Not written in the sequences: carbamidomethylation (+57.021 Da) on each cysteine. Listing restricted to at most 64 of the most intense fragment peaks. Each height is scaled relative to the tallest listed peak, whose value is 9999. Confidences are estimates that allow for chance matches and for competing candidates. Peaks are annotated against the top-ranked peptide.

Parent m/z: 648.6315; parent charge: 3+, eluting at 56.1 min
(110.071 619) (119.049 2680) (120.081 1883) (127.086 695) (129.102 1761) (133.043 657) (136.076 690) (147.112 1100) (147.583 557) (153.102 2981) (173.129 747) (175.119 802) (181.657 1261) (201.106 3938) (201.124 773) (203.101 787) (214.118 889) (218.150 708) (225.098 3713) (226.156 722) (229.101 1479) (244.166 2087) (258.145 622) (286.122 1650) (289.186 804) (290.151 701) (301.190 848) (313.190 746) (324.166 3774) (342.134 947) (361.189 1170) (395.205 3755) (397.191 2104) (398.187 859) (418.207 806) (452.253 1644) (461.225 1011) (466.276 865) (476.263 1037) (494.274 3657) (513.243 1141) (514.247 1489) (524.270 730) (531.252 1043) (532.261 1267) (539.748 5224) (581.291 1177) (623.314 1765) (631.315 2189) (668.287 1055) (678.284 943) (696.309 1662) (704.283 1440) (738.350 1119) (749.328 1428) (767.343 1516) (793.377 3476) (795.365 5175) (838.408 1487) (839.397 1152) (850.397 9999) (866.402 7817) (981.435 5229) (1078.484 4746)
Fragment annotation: y8 (850.397); b9 (866.402); y9 (981.435); y10^2+ (539.748); b8 (795.365); y10 (1078.484); internal PM-CO (201.106); b3 (324.166); b4 (395.205); b2 (225.098); b5 (494.274); y7 (793.377); y7^2+ (397.191); b6 (623.314); y1-H2O (129.102); y6 (696.309); internal PMG (286.122); y4 (452.253); a9 (838.408); internal PM (229.101); y5 (581.291); b7 (738.350); y1 (147.112); b5-H2O (476.263); a5 (466.276); b8^2+ (398.187); y3 (289.186); y2-NH3 (201.124); y2 (218.150); Imm-Y (136.076); Imm-H (110.071)
Call: SHVAVEDGAPMGPDEYAAK - 0.99
Modified residues: none | Precursor error: -0.2 ppm | Matched intensity: 68% | Cleavages seen: 17 of 18 | Protein: Putative S-adenosyl-L-methionine-dependent methyltransferase Rv0281 (Rv0281, P9WFI9)

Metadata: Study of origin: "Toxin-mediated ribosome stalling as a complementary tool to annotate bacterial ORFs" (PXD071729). Origin (species): Mycobacterium tuberculosis H37Rv. Digestion of the proteins employed trypsin. Instrument = Orbitrap Eclipse.